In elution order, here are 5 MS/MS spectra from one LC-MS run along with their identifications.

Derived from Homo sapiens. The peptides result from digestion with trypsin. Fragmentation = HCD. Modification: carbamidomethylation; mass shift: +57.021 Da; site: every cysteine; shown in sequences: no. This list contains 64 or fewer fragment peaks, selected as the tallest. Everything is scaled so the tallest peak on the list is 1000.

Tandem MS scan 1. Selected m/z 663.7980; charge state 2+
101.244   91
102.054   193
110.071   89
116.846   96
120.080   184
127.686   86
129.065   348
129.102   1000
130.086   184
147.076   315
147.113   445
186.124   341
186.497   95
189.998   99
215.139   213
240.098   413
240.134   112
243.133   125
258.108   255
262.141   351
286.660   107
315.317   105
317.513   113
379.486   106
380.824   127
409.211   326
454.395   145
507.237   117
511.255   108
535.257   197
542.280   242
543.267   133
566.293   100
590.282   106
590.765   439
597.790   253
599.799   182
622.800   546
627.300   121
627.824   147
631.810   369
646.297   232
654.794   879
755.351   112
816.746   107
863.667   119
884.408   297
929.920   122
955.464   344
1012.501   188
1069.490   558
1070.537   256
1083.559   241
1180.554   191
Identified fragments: 102.05 [a1]; 120.08 [F immonium]; 129.10 [y1-18]; 130.09 [y1-17]; 147.11 [y1]; 240.10 [b2-18]; 258.11 [b2]; 262.14 [y2]; 409.21 [y3]; 535.26 [y9(2+)]; 590.28 [y10-18(2+)]; 590.77 [y10-17(2+)]; 631.81 [parent-64(2+)]; 654.79 [parent-18(2+)]; 755.35 [y6]; 1069.49 [y9]
Likeliest peptide: EQGKEQAM(ox)FDK
Probability correct: 0.90
Chemical formula: C55H87N15O21S
Matched intensity: 47%
Bond coverage: 5 of 10
Precursor neutral mass: 1325.581 Da

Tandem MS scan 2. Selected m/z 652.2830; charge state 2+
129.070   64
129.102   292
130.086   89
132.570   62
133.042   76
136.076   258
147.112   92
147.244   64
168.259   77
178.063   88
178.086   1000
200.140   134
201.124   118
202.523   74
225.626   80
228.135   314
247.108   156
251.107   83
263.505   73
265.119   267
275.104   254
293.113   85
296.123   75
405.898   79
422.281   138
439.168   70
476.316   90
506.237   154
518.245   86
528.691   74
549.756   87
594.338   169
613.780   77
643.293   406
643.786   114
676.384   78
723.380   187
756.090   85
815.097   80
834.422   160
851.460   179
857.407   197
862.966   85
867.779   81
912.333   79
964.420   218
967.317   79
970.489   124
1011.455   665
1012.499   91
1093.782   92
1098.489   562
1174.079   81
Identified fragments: 129.10 [y1-18]; 130.09 [y1-17]; 133.04 [C(cam) immonium]; 136.08 [Y immonium]; 147.11 [y1]; 178.09 [a1]; 265.12 [a2]; 275.10 [b2-18]; 293.11 [b2]; 422.28 [y3]; 506.24 [y8(2+)]; 549.76 [y9(2+)]; 594.34 [y5]; 643.29 [parent-18(2+)]; 643.79 [parent-17(2+)]; 723.38 [y6]; 1011.46 [y8]; 1098.49 [y9]
Likeliest peptide: (ac)-YSCQEGDKFK
Probability correct: 0.98
Chemical formula: C56H82N14O20S
Matched intensity: 57%
Bond coverage: 6 of 9
Precursor neutral mass: 1302.551 Da

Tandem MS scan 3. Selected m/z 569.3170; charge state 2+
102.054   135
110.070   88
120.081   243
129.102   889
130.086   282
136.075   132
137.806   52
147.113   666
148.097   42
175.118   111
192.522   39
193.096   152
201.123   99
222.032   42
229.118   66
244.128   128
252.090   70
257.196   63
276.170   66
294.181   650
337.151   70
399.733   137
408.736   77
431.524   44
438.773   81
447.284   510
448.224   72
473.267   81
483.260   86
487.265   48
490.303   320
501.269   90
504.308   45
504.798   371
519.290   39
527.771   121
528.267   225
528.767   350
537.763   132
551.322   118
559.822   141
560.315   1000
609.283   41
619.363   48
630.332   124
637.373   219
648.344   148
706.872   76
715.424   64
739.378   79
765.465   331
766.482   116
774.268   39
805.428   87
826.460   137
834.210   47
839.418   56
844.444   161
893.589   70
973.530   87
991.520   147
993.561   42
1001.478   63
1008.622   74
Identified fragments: 102.05 [a1]; 120.08 [F immonium]; 129.10 [y1-18]; 130.09 [y1-17]; 147.11 [y1]; 244.13 [internal N(deam)K]; 257.20 [internal KK]; 276.17 [y2-18]; 294.18 [y2]; 438.77 [y7-17(2+)]; 447.28 [y7(2+)]; 483.26 [b4-18]; 487.27 [b8-18(2+)]; 490.30 [y4]; 501.27 [b4]; 504.80 [y8(2+)]; 519.29 [internal N(deam)KKF]; 560.32 [parent-18(2+)]; 630.33 [b5-18]; 637.37 [y5]; 648.34 [b5]; 765.47 [y6]; 991.52 [b8]
Likeliest peptide: EN(deam)KKFPVFK
Probability correct: 0.99
Chemical formula: C55H84N12O14
Matched intensity: 64%
Bond coverage: 7 of 8
Precursor neutral mass: 1136.619 Da

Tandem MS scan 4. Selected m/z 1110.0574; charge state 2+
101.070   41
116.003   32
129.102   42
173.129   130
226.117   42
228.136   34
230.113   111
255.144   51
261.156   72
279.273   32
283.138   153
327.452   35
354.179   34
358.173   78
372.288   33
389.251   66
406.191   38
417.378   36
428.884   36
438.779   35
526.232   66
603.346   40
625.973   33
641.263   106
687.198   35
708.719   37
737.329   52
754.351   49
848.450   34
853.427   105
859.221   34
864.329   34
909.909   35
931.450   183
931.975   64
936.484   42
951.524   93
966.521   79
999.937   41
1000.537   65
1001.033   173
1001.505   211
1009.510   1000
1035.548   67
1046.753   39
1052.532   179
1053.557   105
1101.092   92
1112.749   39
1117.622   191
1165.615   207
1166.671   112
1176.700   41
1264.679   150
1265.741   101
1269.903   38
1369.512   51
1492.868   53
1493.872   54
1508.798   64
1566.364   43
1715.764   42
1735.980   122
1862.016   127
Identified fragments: 101.07 [Q immonium]; 129.10 [y1-18]; 173.13 [a2]; 261.16 [y2]; 283.14 [internal PGQ]; 358.17 [internal DKN]; 389.25 [y3]; 603.35 [y5]; 1009.51 [y18(2+)]; 1052.53 [y9]; 1165.62 [y10]; 1264.68 [y11]
Likeliest peptide: SLPGQNEDLVLTGYQVDKNK as its M+1 isotope
Probability correct: 0.85
Chemical formula: C96H156N26O34
Matched intensity: 38%
Bond coverage: 7 of 19
Precursor neutral mass: 2218.100 Da (M+1 peak)

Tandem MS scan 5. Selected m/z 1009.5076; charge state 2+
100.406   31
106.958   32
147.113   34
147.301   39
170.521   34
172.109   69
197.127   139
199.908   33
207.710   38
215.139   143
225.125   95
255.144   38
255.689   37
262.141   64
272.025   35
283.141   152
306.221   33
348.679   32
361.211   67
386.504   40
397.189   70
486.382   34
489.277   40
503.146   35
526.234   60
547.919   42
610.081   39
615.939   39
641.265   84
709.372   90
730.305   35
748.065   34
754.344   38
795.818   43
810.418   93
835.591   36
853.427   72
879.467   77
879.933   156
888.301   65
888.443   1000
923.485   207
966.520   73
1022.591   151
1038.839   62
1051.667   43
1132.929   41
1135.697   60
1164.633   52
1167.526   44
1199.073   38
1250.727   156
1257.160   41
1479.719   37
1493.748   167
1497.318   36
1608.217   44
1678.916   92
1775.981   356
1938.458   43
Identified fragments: 147.11 [y1]; 215.14 [a2]; 225.13 [b2-18]; 262.14 [y2]; 283.14 [internal PGQ]; 361.21 [y3]; 879.93 [y16-17(2+)]; 888.44 [y16(2+)]; 923.49 [y8]; 1493.75 [y13]
Likeliest peptide: (ac)-SLPGQNEDLVLTGYQVDK
Probability correct: 0.90
Chemical formula: C88H140N22O32
Matched intensity: 41%
Bond coverage: 6 of 17
Precursor neutral mass: 2017.001 Da